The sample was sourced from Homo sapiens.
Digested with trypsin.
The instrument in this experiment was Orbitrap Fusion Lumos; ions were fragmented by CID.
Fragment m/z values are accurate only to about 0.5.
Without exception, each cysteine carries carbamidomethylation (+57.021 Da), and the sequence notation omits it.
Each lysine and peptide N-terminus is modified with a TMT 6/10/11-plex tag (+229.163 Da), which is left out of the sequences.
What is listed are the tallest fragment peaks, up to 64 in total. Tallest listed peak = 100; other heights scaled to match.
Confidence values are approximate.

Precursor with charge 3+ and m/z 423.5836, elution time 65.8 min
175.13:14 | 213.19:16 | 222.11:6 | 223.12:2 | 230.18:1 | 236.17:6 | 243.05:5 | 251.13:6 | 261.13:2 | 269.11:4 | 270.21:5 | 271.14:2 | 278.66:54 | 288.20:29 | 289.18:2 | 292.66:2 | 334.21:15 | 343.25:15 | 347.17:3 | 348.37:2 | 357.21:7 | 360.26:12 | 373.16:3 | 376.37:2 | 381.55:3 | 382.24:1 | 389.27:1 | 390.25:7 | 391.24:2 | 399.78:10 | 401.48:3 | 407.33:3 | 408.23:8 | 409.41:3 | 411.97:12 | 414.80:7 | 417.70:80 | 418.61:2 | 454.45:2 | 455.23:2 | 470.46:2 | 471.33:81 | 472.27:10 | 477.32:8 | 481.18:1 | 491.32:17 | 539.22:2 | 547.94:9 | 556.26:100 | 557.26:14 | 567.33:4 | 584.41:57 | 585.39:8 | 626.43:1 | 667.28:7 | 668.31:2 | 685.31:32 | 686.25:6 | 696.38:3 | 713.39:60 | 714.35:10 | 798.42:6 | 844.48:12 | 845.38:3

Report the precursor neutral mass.
M = (m/z − 1.00728) × 3 = 1267.729 Da.

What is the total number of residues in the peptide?
8 residues long.

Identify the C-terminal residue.
R, arginine.

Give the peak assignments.
- 556.26: y4+
- 471.33: b2+
- 417.70: p-H2O+++
- 713.39: b4+
- 584.41: b3+
- 278.66: y4++
- 685.31: y5+
- 288.20: y2+
- 491.32: b6++
- 213.19: y3++
- 334.21: y5-H2O++
- 343.25: b1+ or y5++
- 557.26: y4+ iso1
- 175.13: y1+
- 844.48: b5+
- 399.78: y6++
- 472.27: b2+ iso1
- 714.35: b4+ iso1
- 547.94: b7++
- 585.39: b3+ iso1
- 408.23: y3-NH3+
- 357.21: b4++
- 798.42: y6+
- 686.25: y5+ iso1
- 567.33: b3-NH3+
- 696.38: b4-NH3+
- 407.33: y3-H2O+
- 845.38: b5+ iso1

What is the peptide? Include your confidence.
LQLEMHLR
Conf.: confident, 99%
Next best: none in contention